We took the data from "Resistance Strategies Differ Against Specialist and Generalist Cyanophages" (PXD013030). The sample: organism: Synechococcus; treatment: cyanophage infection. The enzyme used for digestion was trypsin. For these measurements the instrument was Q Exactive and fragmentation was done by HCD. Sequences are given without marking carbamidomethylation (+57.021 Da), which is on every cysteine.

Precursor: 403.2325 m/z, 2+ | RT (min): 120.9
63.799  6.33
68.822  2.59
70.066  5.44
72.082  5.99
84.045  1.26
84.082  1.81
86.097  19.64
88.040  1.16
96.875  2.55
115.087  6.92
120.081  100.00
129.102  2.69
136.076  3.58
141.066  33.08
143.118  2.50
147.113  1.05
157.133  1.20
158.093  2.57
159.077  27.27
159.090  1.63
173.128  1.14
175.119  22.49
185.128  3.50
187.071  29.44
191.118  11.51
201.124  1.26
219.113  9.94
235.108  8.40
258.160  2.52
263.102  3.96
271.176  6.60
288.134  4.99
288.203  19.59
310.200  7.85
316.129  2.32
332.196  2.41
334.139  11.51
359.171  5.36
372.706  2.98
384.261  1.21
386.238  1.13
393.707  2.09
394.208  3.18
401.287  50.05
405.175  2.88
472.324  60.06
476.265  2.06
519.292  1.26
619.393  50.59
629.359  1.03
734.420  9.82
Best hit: ADFAIIR, 0.99
Theoretical neutral mass: 804.4494 Da | Mass error: +1.3 ppm | Explained intensity: 81% | Cleavages seen: 6 of 6 | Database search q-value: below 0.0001 | Measured neutral mass: 804.450 Da
Assignments:
86.097 imm L/I
88.040 imm D
120.081 imm F
157.133 internal-AI-CO
158.093 y_1-NH3
159.077 a_2
175.119 y_1
185.128 internal-AI
187.071 b_2
191.118 internal-FA-CO
219.113 internal-FA
235.108 internal-DF-CO
263.102 internal-DF
271.176 y_2-NH3
288.203 y_2
310.200 y_5++
316.129 b_3-H2O
332.196 internal-FAI
334.139 b_3
384.261 y_3-NH3
401.287 y_3
405.175 b_4
472.324 y_4
619.393 y_5
734.420 y_6